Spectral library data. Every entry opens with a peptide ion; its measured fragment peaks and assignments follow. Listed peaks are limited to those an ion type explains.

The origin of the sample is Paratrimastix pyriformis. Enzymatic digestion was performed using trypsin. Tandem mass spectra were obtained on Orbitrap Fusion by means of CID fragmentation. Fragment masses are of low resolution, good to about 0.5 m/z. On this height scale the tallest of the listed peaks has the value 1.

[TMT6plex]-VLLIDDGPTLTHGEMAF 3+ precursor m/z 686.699
(237.2 0.050) y2
(368.2 0.092) y3
(369.2 0.024) y3 iso1
(552.5 0.024) y10^2
(625.2 0.110) b10-H2O^2
(753.1 0.022) b12^2
(792.3 0.034) y7
(793.3 0.021) y7 iso1
(837.2 0.030) b14-H2O^2
(846.4 0.758) b14^2
(947.4 1.000) b16^2
(955.6 0.022) b7
Probability correct: 99%

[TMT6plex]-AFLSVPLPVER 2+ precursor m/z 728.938
(273.2 0.063) a1
(301.2 0.278) b1
(420.3 0.120) a2
(448.3 0.443) b2
(483.2 0.162) y4-NH3
(500.2 0.190) y4
(533.4 0.091) a3
(561.3 0.525) b3
(630.3 0.422) b4-H2O
(648.4 0.592) b4
(693.4 0.075) y6-NH3
(710.4 1.000) y6
(719.6 0.362) precursor-H2O^2
(747.4 0.632) b5
(809.6 0.203) y7
(844.5 0.040) b6
(896.6 0.718) y8
(929.6 0.063) a7
(957.7 0.465) b7
(1009.7 0.403) y9
(1010.8 0.066) y9 iso1
(1153.8 0.046) b9
(1156.8 0.505) y10
(1282.9 0.171) b10
Probability correct: 99%

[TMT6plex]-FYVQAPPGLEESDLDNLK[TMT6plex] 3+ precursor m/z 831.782
(376.3 0.743) y1
(489.3 0.267) y2
(490.3 0.092) y2 iso1
(540.3 0.190) b2
(603.4 0.500) y3
(604.4 0.148) y3 iso1
(639.3 0.163) b3
(718.4 0.497) y4
(767.4 0.568) b4
(838.5 1.000) b5
(946.6 0.138) y6
(1033.7 0.136) y7
(1034.5 0.088) y7 iso1
(1162.7 0.078) y8
Probability correct: 99%